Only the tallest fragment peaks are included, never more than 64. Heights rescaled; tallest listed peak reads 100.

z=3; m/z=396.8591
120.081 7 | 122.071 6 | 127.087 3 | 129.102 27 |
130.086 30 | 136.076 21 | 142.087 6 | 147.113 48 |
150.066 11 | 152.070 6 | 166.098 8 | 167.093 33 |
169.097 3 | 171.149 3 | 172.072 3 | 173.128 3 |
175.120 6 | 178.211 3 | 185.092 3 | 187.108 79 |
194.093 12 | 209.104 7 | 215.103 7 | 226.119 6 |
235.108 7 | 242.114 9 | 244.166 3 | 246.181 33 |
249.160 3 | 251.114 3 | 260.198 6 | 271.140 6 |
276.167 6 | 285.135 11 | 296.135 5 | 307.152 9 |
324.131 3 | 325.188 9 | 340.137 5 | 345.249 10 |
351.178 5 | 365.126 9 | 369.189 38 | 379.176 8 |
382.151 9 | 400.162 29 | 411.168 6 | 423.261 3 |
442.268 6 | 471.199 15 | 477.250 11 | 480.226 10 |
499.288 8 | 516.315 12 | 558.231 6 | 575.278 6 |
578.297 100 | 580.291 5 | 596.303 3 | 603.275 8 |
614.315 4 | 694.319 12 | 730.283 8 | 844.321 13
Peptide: DFHASDGNVVK [99%]
Theoretical neutral mass: 1187.5571 Da
Mass error: -1.4 ppm
Intensity explained: 36%
Cleavages seen: 8 of 10
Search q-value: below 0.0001
Protein match: Antichymotrypsin-1-like isoform X6 (LOC113502733, A0A7E5WHV3)
Order taken from the database: D1-H3
Interpreted peaks:
| m/z | ion |
|---|---|
| 120.081 | immonium F |
| 129.102 | y1-H2O |
| 130.086 | y1-NH3 |
| 147.113 | y1 |
| 173.128 | y3^2 |
| 235.108 | a2 |
| 246.181 | y2 |
| 271.140 | GNV internal |
| 296.135 | HAS internal |
| 345.249 | y3 |
| 351.178 | y7-NH3^2 |
| 382.151 | b3-H2O |
| 400.162 | b3 |
| 442.268 | y4-NH3 |
| 471.199 | b4 |
| 499.288 | y5-NH3 |
| 516.315 | y5 |
| 558.231 | b5 |
| 614.315 | y6-NH3 |
| 730.283 | b7 |
| 844.321 | b8 |

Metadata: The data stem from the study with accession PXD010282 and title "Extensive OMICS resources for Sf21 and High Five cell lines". Organisms in this study: Spodoptera frugiperda and Trichoplusia ni. The sample: strain: High Five; material: cells; extract: tryptic peptides, high pH reversed-phase prefractionated; method: MaxQuant Andromeda peak list, HCD FTMS. Digestion was done with trypsin. Where isotope peaks gave a fragment's charge, it was converted to its singly charged m/z.